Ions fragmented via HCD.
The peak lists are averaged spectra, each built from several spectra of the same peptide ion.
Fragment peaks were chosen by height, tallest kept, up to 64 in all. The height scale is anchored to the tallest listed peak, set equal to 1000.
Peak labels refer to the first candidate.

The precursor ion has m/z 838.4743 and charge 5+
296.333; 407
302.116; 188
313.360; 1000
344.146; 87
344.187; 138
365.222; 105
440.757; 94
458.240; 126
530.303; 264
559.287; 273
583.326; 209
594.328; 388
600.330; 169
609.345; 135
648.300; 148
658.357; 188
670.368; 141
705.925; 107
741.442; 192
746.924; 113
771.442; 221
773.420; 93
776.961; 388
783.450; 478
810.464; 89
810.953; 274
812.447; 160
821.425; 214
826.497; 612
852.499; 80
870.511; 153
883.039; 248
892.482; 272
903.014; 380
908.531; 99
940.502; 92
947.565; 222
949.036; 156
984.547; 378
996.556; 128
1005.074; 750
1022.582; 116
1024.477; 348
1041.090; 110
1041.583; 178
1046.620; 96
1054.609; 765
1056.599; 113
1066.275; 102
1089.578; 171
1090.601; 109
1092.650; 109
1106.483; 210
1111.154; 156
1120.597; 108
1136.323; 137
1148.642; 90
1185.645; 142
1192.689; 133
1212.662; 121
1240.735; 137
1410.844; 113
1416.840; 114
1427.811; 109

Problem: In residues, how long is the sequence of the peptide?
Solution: The peptide has 38 residues.

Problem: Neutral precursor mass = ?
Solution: Multiplying (m/z − 1.00728) by 5 gives a neutral mass of 4187.335 Da.

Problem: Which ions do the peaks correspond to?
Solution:
| m/z | ion |
|---|---|
| 1054.609 | y20²⁺ |
| 1005.074 | y19²⁺ |
| 826.497 | y16²⁺ |
| 783.450 | b7 |
| 776.961 | y15²⁺ |
| 903.014 | b16²⁺ |
| 984.547 | b17²⁺ |
| 559.287 | y5 |
| 883.039 | y17²⁺ |
| 947.565 | y18²⁺ |
| 771.442 | y7 |
| 741.442 | y14²⁺ |
| 658.357 | y6 |
| 1041.583 | b18²⁺ M+1 |
| 1111.154 | y21²⁺ |
| 870.511 | y8 |
| 670.368 | b6 |
| 1240.735 | y11 |
| 1192.689 | y22²⁺ |
| 996.556 | y19-NH3²⁺ |
| 458.240 | y4 |
| 1212.662 | b21²⁺ |
| 1410.844 | y13 |
| 1041.090 | b18²⁺ |
| 1092.650 | b10 |
| 705.925 | y13²⁺ |
| 440.757 | b8²⁺ |
| 344.146 | internal VDE |
| 852.499 | y8-H2O |

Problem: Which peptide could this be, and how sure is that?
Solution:
1) AIPKEMLPIVDKPMIQYIVDEIVAAGIKEIVLVTHSSK, probability 99%